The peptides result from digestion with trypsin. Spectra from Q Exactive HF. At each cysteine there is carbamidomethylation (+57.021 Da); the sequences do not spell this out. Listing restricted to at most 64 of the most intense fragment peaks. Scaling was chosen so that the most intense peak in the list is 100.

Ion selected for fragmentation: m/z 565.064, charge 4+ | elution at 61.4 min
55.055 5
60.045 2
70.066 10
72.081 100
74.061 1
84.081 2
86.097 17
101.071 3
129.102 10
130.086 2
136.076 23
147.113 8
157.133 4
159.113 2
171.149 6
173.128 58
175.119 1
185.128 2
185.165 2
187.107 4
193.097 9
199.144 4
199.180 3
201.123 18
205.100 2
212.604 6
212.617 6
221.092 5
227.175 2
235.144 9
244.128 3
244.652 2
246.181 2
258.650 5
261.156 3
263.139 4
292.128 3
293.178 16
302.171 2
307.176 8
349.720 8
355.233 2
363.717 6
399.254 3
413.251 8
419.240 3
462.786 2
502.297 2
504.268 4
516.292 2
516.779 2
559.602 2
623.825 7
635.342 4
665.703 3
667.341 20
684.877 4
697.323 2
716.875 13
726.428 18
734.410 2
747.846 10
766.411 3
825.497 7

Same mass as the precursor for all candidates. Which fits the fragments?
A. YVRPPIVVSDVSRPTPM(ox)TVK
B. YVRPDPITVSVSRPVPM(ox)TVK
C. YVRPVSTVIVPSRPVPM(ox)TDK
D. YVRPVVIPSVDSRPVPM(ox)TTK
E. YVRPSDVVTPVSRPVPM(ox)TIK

A

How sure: high, 99%
Annotated peaks: 60.045: imm S, 70.066: imm P, 72.081: imm V, 74.061: y1++, 84.081: imm K-NH3, 86.097: imm L/I, 129.102: y1-H2O, 130.086: y1-NH3, 136.076: imm Y, 147.113: y1, 159.113: int. VS-CO, 171.149: int. VV-CO, 173.128: int. TV-CO, 187.107: int. VS, 199.144: int. VV, 201.123: int. TV, 235.144: a2, 246.181: y2, 258.650: b4++, 263.139: b2, 307.176: b5++, 363.717: b6++, 413.251: b7++, 419.240: b3, 462.786: b8++, 516.292: b4, 516.779: y9++, 623.825: y11++, 635.342: y12-CH4SO++, 665.703: y18+++, 667.341: y12++, 684.877: y13-CH4SO++, 716.875: y13++, 726.428: b6, 734.410: y14-CH4SO++, 766.411: y14++, 825.497: b7